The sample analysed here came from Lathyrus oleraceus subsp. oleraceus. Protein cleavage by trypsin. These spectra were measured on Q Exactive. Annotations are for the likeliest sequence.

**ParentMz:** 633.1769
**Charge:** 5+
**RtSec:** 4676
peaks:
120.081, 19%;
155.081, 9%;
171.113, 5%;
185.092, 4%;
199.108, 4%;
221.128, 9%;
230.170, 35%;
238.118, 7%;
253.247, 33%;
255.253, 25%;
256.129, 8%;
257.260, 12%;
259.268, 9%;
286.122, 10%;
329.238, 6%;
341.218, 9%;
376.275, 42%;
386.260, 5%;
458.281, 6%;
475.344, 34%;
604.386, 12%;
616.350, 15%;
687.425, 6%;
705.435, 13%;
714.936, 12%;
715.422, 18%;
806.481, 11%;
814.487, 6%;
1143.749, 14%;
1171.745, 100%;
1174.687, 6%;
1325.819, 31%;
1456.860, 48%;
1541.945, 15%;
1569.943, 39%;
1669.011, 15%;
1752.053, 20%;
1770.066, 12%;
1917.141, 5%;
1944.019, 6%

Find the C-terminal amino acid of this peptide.
Lysine, K.

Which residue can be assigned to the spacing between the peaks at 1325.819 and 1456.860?
It works out to 131.041, which fits methionine (M) (residue mass 131.040).

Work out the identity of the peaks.
376.275 = y_1 +K(tmt), 475.344 = y_2 +V, 604.386 = y_3 +E, 705.435 = y_4 +T, 806.481 = y_5 +T, 1174.687 = y_9, 329.238 = b_1 +(tmt)-V, 458.281 = b_2 +E, 616.350 = b_4 +TG, 715.422 = b_5 +V, 814.487 = b_6 +V, 1171.745 = b_7 +K(tmt), 1325.819 = b_9 +PG, 1456.860 = b_10 +M, 1569.943 = b_11 +L, 1669.011 = b_12 +V, 1770.066 = b_13 +T, 1917.141 = b_14 +F, 687.425 = y_4-H2O, 1752.053 = b_13-H2O, 1143.749 = a_7, 1541.945 = a_11, 155.081 = int PG, 171.113 = int GL, 199.108 = int PT, 238.118 = int PTG-H2O, 256.129 = int PTG, 286.122 = int PGM, 120.081 = imm. F, 230.170 = whole tag

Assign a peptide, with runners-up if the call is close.
(tmt)-VETGVVK(tmt)PGMLVTFAPTGLTTEVK(tmt) (0.99)

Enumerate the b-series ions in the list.
b1, b2, b4, b5, b6, b7, b9, b10, b11, b12, b13 and b14.